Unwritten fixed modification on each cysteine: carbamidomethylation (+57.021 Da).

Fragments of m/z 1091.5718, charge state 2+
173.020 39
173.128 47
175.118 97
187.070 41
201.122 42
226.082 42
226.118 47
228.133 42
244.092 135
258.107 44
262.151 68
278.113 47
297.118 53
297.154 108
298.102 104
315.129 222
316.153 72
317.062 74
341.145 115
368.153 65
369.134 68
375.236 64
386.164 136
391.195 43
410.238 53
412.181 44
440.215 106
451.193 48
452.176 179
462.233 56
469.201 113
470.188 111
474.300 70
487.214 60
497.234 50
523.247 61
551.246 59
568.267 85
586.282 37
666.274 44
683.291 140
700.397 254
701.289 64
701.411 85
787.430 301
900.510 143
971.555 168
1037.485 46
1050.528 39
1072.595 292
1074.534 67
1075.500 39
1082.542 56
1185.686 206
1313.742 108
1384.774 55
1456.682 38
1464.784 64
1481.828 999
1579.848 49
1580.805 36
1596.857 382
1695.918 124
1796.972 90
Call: QDAATVDPAQLTALSPEVISR 99%
Molecular formula: C93H156N26O34
Monoisotopic mass: 2181.1277 Da
Precursor mass error: +0.6 ppm
Intensity explained: 73%
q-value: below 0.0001
Protein's organism: Phaeodactylum tricornutum
Stretches of unproven order: Q1-D2, P16-E17
Annotation:
m/z 1481.83: y14
m/z 1596.86: y15
m/z 787.43: y7
m/z 1072.60: y10
m/z 700.40: y6
m/z 315.13: b3
m/z 1185.69: y11
m/z 971.56: y9
m/z 900.51: y8
m/z 386.16: b4
m/z 244.09: b2
m/z 1695.92: y16
m/z 469.20: b5-H2O
m/z 470.19: b5-NH3
m/z 297.15: int PAQ
m/z 1313.74: y12
m/z 298.10: b3-NH3
m/z 175.12: y1
m/z 1796.97: y17
m/z 568.27: b6-H2O
m/z 474.30: y4
m/z 262.15: y2
m/z 368.15: b4-H2O
m/z 375.24: y3
m/z 487.21: b5
m/z 1384.77: y13
m/z 297.12: b3-H2O
m/z 410.24: int PAQL
m/z 173.13: int TV-CO
m/z 258.11: int DAA
m/z 412.18: int DPAQ
m/z 226.08: b2-H2O
m/z 201.12: int TV
m/z 187.07: int DA
m/z 586.28: b6

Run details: The sample was prepared from Phaeodactylum tricornutum. Recorded for this sample: material: cells. Protease: trypsin. Mass spectrometer: Q Exactive Plus.